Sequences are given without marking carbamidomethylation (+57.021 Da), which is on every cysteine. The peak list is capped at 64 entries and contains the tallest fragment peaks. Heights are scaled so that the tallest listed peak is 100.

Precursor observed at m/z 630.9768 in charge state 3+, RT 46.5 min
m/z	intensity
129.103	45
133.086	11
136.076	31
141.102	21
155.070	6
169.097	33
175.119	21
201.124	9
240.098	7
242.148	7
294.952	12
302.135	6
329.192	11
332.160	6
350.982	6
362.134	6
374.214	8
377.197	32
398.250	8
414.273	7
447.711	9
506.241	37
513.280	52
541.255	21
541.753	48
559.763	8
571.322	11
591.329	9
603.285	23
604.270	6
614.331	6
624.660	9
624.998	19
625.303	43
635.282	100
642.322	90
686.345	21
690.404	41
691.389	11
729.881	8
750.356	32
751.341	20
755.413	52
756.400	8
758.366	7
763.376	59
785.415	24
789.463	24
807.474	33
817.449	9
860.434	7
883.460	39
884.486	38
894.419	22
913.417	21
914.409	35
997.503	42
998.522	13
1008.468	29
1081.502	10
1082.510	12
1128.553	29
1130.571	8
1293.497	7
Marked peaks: 175.119 (y1 +R), 377.197 (y3 +MA), 506.241 (y4 +E), 635.282 (y5 +E), 763.376 (y6 +K), 894.419 (y7 +M), 447.711 (y7 2+), 1008.468 (y8 +N), 625.303 (y10 2+ +IQ), 398.250 (b3 +RLQ), 513.280 (b4 +D), 642.322 (b5 +E), 755.413 (b6 +I), 883.460 (b7 +Q), 997.503 (b8 +N), 1128.553 (b9 +M), 559.763 (y9-H2O 2+), 614.331 (a5), 242.148 (int. LQ)
Assignment: RLQDEIQNMKEEMAR [confident, 99%]
Molecular formula: C76H131N25O27S2
Intensity explained: 47%
Cleavages seen: 11 of 14
Species: Homo sapiens
Residues the ladder does not order: R1-Q3, M13-A14

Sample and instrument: The analysed material came from Homo sapiens. Fragmented using HCD.